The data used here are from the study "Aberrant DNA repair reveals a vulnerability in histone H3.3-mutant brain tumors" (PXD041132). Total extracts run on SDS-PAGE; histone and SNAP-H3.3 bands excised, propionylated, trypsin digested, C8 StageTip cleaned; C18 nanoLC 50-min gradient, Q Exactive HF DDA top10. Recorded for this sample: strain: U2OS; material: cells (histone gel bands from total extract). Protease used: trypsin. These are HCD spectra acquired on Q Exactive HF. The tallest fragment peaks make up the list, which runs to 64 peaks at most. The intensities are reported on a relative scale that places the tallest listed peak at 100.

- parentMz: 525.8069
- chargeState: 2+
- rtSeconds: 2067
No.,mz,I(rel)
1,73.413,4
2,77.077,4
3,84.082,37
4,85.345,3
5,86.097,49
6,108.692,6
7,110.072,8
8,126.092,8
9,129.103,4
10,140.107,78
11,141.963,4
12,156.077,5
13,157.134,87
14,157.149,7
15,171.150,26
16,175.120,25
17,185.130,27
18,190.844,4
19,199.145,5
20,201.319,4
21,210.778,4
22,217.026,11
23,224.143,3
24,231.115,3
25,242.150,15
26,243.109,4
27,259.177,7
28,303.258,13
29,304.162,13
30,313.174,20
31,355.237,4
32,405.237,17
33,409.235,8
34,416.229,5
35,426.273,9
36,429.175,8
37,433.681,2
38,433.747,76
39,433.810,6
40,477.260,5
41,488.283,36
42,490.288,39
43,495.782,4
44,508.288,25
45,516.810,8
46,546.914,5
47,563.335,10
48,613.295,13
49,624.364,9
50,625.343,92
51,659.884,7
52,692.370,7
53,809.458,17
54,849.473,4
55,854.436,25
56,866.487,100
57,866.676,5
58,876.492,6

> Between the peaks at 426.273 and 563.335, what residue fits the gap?
The separation is 137.062, consistent with histidine (H) at residue mass 137.059.

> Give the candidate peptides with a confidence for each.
{"ALGK(+56.03)HK(+56.03)ER": "very likely, 90%"}

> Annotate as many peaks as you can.
imm. L/I = 86.097, imm. H = 110.072, a2 = 157.134, y1 = 175.120, b2 = 185.130, b3-H2O = 224.143, b3 = 242.150, y2 = 304.162, y4^2 = 313.174, internal-LGK(+56.03) = 355.237, y5^2 = 405.237, b4 = 426.273, y6^2 = 433.747, y3 = 488.283, y7^2 = 490.288, b5 = 563.335, y4 = 625.343, y5 = 809.458, y6 = 866.487, b7 = 876.492

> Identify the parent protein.
Heterogeneous nuclear ribonucleoprotein H3 (HNRNPH3, P31942), residues 73 to 80 (not unique: other genes encoding it, 1).

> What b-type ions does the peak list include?
b2, b3, b4, b5 and b7.

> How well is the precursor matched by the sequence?
The theoretical m/z is 525.8064, which gives an error of +1.0 ppm.